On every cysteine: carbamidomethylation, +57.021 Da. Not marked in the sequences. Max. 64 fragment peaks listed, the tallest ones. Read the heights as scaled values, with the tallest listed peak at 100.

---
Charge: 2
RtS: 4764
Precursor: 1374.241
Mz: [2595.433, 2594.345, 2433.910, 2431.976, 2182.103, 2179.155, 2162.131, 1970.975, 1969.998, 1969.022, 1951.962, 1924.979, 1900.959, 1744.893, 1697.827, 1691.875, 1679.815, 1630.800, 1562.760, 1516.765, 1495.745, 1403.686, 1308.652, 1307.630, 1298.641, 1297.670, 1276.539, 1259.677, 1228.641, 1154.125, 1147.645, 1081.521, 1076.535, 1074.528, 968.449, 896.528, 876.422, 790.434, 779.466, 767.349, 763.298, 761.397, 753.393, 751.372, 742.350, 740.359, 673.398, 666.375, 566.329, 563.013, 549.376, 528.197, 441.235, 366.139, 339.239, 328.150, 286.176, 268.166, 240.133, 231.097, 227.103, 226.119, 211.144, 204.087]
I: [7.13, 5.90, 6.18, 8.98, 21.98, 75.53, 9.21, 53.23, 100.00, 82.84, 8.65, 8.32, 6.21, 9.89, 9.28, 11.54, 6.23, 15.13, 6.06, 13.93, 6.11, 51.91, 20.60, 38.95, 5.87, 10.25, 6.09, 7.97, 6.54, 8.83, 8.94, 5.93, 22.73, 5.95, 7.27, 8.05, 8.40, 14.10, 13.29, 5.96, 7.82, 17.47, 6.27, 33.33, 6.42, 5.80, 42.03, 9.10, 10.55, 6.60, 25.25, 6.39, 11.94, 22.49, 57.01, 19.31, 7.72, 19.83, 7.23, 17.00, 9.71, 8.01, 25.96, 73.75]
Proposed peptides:
* TEPIKPIPQLNLPTEPLDCLTTTR	90%
Formula: C121H203N31O39S
Monoisotopic mass: 2746.4575 Da
Bonds covered: 11 of 23
Protein: Stabilizer of axonemal microtubules 1 (JEQ12_009204, A0A836AFM1)
Measured neutral mass: 2746.467 Da
Residues whose order the peaks leave open: T1-E2, P8-L10, P13-E15, P16-D18, C19-R24
Interpreted peaks: 231.097 -> b2; 328.150 -> b3; 339.239 -> internal-PIK; 441.235 -> b4; 549.376 -> internal-PIKPI; 566.329 -> internal-PQLNL; 666.375 -> b6; 751.372 -> y6; 779.466 -> b7; 1076.535 -> y9; 1154.125 -> y20^2+; 1403.686 -> y12; 1516.765 -> y13; 1630.800 -> y14; 1951.962 -> y17-17; 1969.022 -> y17; 2162.131 -> y19-17; 2179.155 -> y19

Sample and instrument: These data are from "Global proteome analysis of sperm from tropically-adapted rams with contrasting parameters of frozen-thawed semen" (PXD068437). The sample comes from Ovis aries. Sample conditions: strain: hair sheep. Digestion enzyme: trypsin. The mass spectrometer used for acquisition was Q Exactive Plus.